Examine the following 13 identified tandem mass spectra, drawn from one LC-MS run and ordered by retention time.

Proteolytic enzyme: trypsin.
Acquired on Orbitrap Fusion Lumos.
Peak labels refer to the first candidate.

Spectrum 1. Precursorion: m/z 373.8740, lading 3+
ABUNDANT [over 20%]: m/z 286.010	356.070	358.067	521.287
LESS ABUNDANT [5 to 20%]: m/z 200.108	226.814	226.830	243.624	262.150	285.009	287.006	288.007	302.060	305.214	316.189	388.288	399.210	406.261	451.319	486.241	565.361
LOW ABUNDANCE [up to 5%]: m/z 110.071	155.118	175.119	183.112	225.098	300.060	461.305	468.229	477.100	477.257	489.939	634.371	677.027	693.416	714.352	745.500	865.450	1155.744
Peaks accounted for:
175.119,y1+ +R
262.150,y2+ +S
399.210,y3+ +H
200.108,y3++
486.241,y4+ +S
243.624,y4++
714.352,y6+ +DL
406.261,b1+ +[TMTpro]-T
521.287,b2+ +D
634.371,b3+ +L
468.229,y4-H2O+
110.071,Imm-H
305.214,whole tag
Suggested sequence: [TMTpro]-TDLSHSR
Probability correct: 99%
Next best: none found

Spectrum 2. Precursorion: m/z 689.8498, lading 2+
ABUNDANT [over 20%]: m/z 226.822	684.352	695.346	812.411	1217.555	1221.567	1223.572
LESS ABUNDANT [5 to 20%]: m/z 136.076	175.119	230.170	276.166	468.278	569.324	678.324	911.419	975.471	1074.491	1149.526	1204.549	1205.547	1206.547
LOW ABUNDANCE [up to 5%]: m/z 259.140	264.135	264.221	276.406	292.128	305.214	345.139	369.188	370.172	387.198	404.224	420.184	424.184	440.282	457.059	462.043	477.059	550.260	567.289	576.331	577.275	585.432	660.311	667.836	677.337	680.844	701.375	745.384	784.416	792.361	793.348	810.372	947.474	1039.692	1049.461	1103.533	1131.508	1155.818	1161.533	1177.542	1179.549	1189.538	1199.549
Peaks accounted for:
175.119,y1+ +R
276.166,y2+ +T
404.224,y3+ +Q
567.289,y4+ +Y
695.346,y5+ +Q
810.372,y6+ +D
911.419,y7+ +T
468.278,b1+ +[TMTpro]-Y
569.324,b2+ +T
684.352,b3+ +D
812.411,b4+ +Q
975.471,b5+ +Y
1103.533,b6+ +Q
259.140,y2-NH3+
387.198,y3-NH3+
550.260,y4-NH3+
677.337,y5-H2O+
678.324,y5-NH3+
792.361,y6-H2O+
793.348,y6-NH3+
440.282,a1+
784.416,a4+
947.474,a5+
680.844,parent-H2O++
345.139,int TDQ
420.184,int QYQ
136.076,Imm-Y
305.214,whole tag
Suggested sequence: [TMTpro]-YTDQYQTR
Probability correct: 99%
Next best: none found

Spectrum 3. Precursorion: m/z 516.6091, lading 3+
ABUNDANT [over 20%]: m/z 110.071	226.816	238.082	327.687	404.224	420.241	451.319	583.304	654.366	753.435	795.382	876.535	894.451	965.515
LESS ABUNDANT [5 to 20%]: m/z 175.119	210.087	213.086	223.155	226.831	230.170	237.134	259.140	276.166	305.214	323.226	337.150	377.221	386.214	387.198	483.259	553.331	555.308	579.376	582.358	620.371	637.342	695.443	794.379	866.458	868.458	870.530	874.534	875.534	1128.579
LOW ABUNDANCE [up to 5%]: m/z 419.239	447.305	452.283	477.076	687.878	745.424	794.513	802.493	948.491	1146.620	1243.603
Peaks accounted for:
175.119,y1+ +R
276.166,y2+ +T
404.224,y3+ +Q
654.366,y5+ +HL
327.687,y5++
753.435,y6+ +V
377.221,y6++
868.458,y7+ +D
965.515,y8+ +P
483.259,y8++
1128.579,y9+ +Y
420.241,b1+ +[TMTpro]-D
583.304,b2+ +Y
795.382,b4+ +PD
894.451,b5+ +V
259.140,y2-NH3+
386.214,y3-H2O+
387.198,y3-NH3+
637.342,y5-NH3+
948.491,y8-NH3+
555.308,a2+
866.458,a5+
213.086,int PD
237.134,int VH
110.071,Imm-H
305.214,whole tag
Suggested sequence: [TMTpro]-DYPDVHLQTR
Probability correct: 99%
Next best: none found

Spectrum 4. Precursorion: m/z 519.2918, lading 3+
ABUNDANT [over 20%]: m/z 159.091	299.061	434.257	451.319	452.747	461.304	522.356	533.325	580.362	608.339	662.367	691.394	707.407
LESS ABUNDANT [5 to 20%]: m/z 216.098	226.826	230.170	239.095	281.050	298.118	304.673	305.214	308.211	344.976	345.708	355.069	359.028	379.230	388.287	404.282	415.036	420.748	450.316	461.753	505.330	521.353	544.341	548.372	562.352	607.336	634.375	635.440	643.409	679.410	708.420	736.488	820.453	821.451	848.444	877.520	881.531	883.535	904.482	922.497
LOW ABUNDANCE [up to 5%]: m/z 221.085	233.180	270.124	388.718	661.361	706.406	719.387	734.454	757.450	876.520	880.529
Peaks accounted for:
451.319,y1+ +K[TMTpro]
580.362,y2+ +E
708.420,y3+ +Q
434.257,b1+ +[TMTpro]-E
533.325,b2+ +V
662.367,b3+ +E
848.444,b4+ +W
562.352,y2-H2O+
691.394,y3-NH3+
345.708,y3-H2O++
505.330,a2+
634.375,a3+
820.453,a4+
159.091,Imm-W
305.214,whole tag
Suggested sequence: [TMTpro]-EVEWQEK[TMTpro]
Probability correct: 98%
Next best: none found
Likely also present: [TMTpro]-VGM[Oxidation]VNTLAK[TMTpro], 3+, precursor 519.65. Ions: b2+ 461.304, y2+ 522.356, b3+ 608.339, y3+ 635.440, b4+ 707.407, y4+ 736.488, b5+ 821.451, b6+ 922.497

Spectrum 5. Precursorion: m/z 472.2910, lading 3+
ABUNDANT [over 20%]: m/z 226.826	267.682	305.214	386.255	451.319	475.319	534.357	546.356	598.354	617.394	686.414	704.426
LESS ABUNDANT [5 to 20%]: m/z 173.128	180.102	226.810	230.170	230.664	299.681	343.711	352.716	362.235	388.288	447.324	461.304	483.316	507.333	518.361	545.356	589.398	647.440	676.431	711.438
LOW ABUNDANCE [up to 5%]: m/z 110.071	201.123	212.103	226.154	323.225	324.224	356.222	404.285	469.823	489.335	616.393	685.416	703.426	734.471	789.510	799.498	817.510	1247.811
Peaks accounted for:
451.319,y1+ +K[TMTpro]
598.354,y2+ +M[Oxidation]
299.681,y2++
711.438,y3+ +L
356.222,y3++
362.235,b1+ +[TMTpro]-G
475.319,b2+ +L
546.356,b3+ +A
617.394,b4+ +A
704.426,b5+ +S
817.510,b6+ +L
534.357,y2-CH4SO+
267.682,y2-CH4SO++
647.440,y3-CH4SO+
324.224,y3-CH4SO++
734.471,y4-CH4SO+
686.414,b5-H2O+
799.498,b6-H2O+
447.324,a2+
518.361,a3+
589.398,a4+
676.431,a5+
789.510,a6+
173.128,int SL-CO
201.123,int SL
305.214,whole tag
Suggested sequence: [TMTpro]-GLAASLM[Oxidation]K[TMTpro]
Probability correct: 99%
Next best: none found

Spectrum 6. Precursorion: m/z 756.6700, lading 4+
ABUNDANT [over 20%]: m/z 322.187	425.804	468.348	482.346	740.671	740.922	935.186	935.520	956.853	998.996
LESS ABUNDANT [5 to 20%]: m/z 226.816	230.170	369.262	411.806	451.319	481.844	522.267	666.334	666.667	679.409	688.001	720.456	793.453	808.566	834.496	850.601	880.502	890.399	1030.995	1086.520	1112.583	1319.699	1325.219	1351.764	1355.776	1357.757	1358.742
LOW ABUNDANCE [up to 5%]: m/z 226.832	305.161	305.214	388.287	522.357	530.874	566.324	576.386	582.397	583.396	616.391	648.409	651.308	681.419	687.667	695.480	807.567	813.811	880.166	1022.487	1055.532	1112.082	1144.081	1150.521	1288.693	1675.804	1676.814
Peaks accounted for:
322.187,y2+ +FR
522.267,y4+ +AE
651.308,y5+ +E
1150.521,y10+
1030.995,y18++
687.667,y18+++
1144.081,y20++ +LI
369.262,b1++ +[TMTpro]-K[TMTpro]
850.601,b2+ +L
425.804,b2++
482.346,b3++ +I
530.874,b4++ +P
681.419,b13+++
305.161,y2-NH3+
1086.520,y10-CH4SO+
998.996,y18-CH4SO++
1022.487,y18-NH3++
1112.082,y20-CH4SO++
522.357,b4-NH3++
740.671,parent-CH4SO++++
305.214,whole tag
688.001,y18+++ M+1
740.922,parent-CH4SO++++ M+1
1112.583,y20-CH4SO++ M+1
Suggested sequence: [TMTpro]-K[TMTpro]LIPPSQTFPRPAPM[Oxidation]SEAEFR
Probability correct: 90%
Next best: none found
Likely also present: [TMTpro]-NFLNPTAK[TMTpro], 2+, precursor 756.95. Ions: y1+ 451.319, b2+ 566.324, b3+ 679.409, y4+ 720.456, b4+ 793.453, y5+ 834.496

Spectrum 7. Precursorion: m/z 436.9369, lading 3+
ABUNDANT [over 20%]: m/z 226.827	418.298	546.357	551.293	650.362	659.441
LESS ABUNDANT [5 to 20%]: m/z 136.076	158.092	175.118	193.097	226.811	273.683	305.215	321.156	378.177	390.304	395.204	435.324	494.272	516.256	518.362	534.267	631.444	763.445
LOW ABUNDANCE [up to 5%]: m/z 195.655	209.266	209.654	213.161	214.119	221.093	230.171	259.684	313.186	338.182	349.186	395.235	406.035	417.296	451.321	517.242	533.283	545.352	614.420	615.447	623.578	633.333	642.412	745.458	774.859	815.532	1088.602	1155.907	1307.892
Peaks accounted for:
175.118,y1+ +R
338.182,y2+ +Y
395.204,y3+ +G
494.272,y4+ +V
551.293,y5+ +G
650.362,y6+ +V
763.445,y7+ +L
418.298,b1+ +[TMTpro]-L
546.357,b2+ +Q
659.441,b3+ +L
815.532,b5+ +VG
158.092,y1-NH3+
321.156,y2-NH3+
378.177,y3-NH3+
534.267,y5-NH3+
633.333,y6-NH3+
642.412,b3-NH3+
390.304,a1+
518.362,a2+
631.444,a3+
193.097,int GY-CO
213.161,int LV
214.119,int GVG
221.093,int GY
313.186,int VGVG
136.076,Imm-Y
305.215,whole tag
Suggested sequence: [TMTpro]-LQLVGVGYR
Probability correct: 99%
Next best: none found

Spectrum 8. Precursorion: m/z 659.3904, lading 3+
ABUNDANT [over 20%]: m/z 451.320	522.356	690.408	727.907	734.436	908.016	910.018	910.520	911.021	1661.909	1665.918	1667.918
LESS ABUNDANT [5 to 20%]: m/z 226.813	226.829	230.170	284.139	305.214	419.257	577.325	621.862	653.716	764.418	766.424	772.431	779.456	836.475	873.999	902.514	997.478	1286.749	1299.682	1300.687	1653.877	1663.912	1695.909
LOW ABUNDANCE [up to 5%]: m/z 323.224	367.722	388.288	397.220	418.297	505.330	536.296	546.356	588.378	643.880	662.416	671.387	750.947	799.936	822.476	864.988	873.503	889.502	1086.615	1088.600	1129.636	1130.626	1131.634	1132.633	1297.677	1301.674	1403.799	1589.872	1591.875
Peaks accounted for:
451.320,y1+ +K[TMTpro]
522.356,y2+ +A
734.436,y4+ +PD
367.722,y4++
1286.749,y8+
643.880,y8++
750.947,y10++ +TL
779.456,y11++ +G
419.257,b1+ +[TMTpro]-N
577.325,b3+ +GT
690.408,b4+ +L
1086.615,b7+ +PWL
621.862,b8++ +R
727.907,b10++ +PD
505.330,y2-NH3+
873.503,y5-NH3+
662.416,a4+
653.716,parent-NH3+++
397.220,int LPW
305.214,whole tag
Suggested sequence: [TMTpro]-NGTLPWLRPDAK[TMTpro]
Probability correct: 99%
Next best: none found

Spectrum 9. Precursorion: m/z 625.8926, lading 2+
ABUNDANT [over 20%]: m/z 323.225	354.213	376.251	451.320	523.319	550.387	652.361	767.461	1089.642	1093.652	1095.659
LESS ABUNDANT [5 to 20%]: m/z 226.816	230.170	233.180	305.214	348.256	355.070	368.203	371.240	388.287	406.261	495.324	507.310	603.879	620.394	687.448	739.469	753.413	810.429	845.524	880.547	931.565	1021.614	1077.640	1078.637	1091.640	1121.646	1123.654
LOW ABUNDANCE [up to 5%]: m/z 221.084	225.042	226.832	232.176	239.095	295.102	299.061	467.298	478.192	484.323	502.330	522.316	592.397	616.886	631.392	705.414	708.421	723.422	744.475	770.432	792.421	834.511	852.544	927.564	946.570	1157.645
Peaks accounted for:
371.240,y3+ +PVR
484.323,y4+ +I
631.392,y5+ +F
744.475,y6+ +L
845.524,y7+ +T
406.261,b1+ +[TMTpro]-T
507.310,b2+ +T
620.394,b3+ +L
767.461,b4+ +F
880.547,b5+ +I
354.213,y3-NH3+
467.298,y4-NH3+
592.397,a3+
739.469,a4+
616.886,parent-H2O++
305.214,whole tag
Suggested sequence: [TMTpro]-TTLFIPVR
Probability correct: 99%
Next best: none found

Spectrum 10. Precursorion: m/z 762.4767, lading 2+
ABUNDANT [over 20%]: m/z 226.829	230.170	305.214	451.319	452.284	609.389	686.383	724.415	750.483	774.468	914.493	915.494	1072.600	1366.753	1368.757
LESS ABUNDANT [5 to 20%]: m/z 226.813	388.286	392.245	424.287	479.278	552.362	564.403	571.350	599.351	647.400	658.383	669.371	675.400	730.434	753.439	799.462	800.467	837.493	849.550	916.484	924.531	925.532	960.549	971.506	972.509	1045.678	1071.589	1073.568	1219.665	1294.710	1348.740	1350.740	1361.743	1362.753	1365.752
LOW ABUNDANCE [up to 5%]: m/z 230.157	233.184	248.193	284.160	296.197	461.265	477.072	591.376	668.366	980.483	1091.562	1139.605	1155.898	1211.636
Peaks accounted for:
451.319,y1+ +K[TMTpro]
564.403,y2+ +L
750.483,y3+ +W
849.550,y4+ +V
1045.678,y6+ +PV
392.245,b1+ +[TMTpro]-S
479.278,b2+ +S
675.400,b4+ +PV
774.468,b5+ +V
960.549,b6+ +W
461.265,b2-H2O+
647.400,a4+
305.214,whole tag
Suggested sequence: [TMTpro]-SSPVVWLK[TMTpro]
Probability correct: 99%
Next best: none found
Likely also present: [TMTpro]-FFSIDGTK[TMTpro], 2+, precursor 761.94. Ions: b2+ 599.351, y3+ 609.389, b3+ 686.383, y4+ 724.415, b4+ 799.462, b5+ 914.493, y6+ 924.531

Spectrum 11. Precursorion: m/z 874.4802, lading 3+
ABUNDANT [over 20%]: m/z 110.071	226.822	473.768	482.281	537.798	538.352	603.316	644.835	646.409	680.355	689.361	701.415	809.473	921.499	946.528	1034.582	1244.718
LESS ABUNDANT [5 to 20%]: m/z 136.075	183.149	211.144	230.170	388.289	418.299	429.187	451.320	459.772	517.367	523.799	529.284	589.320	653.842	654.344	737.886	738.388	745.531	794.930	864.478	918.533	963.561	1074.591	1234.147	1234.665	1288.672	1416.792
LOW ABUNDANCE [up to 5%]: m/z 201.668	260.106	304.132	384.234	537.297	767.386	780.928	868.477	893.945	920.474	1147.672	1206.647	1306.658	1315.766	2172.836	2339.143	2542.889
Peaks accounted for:
451.320,y1+ +K[TMTpro]
538.352,y2+ +S
701.415,y3+ +Y
864.478,y4+ +Y
921.499,y5+ +G
1034.582,y6+ +I
1147.672,y7+ +L
1244.718,y8+ +P
1315.766,y9+ +A
1416.792,y10+ +T
418.299,b1+ +[TMTpro]-L
517.367,b2+ +V
646.409,b3+ +E
809.473,b4+ +Y
946.528,b5+ +H
473.768,b5++
1074.591,b6+ +Q
537.798,b6++
603.316,b7++ +M
653.842,b8++ +T
689.361,b9++ +A
737.886,b10++ +P
529.284,b6-NH3++
1288.672,b8-H2O+
644.835,b8-H2O++
680.355,b9-H2O++
918.533,a5+
868.477,parent-H2O+++
183.149,int PL-CO
211.144,int PL
260.106,int QM
304.132,int MTA
429.187,int YHQ
110.071,Imm-H
136.075,Imm-Y
654.344,b8++ M+1
738.388,b10++ M+1
Suggested sequence: [TMTpro]-LVEYHQMTAPLIGYYSK[TMTpro]
Probability correct: 99%
Next best: none found

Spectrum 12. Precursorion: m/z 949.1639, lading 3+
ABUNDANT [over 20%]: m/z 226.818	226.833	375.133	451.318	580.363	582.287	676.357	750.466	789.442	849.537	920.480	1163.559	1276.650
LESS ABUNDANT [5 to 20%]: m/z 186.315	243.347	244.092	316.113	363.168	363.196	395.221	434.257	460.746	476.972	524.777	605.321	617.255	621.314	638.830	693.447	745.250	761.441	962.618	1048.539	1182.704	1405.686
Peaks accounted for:
451.318,y1+ +K[TMTpro]
580.363,y2+ +E
693.447,y3+ +L
750.466,y4+ +G
849.537,y5+ +V
962.618,y6+ +L
1182.704,y8+ +GY
434.257,b1+ +[TMTpro]-E
605.321,b3+ +GN
676.357,b4+ +A
789.442,b5+ +L
920.480,b6+ +M
1048.539,b7+ +Q
1163.559,b8+ +D
1276.650,b9+ +L
1405.686,b10+ +E
761.441,a5+
244.092,int QD
316.113,int EEG
375.133,int MQD
Suggested sequence: [TMTpro]-EGNALMQDLEEEGYLVGLEK[TMTpro]
Probability correct: 99%
Next best: none found

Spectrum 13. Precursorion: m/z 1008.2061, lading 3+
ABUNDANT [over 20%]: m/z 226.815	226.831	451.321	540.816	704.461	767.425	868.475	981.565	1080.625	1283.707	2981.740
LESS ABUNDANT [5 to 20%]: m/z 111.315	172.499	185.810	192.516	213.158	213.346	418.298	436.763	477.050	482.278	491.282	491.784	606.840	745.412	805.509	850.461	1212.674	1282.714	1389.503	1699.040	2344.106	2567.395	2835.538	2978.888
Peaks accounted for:
451.321,y1+ +K[TMTpro]
704.461,y4+ +PGV
805.509,y5+ +T
418.298,b1+ +[TMTpro]-I
767.425,b4+ +AYD
868.475,b5+ +T
981.565,b6+ +L
1080.625,b7+ +V
1282.714,b9+ +MA
850.461,b5-H2O+
213.158,int LV
Suggested sequence: [TMTpro]-IAYDTLVMALGSTSNDFNTPGVK[TMTpro]
Probability correct: 90%
Next best: none found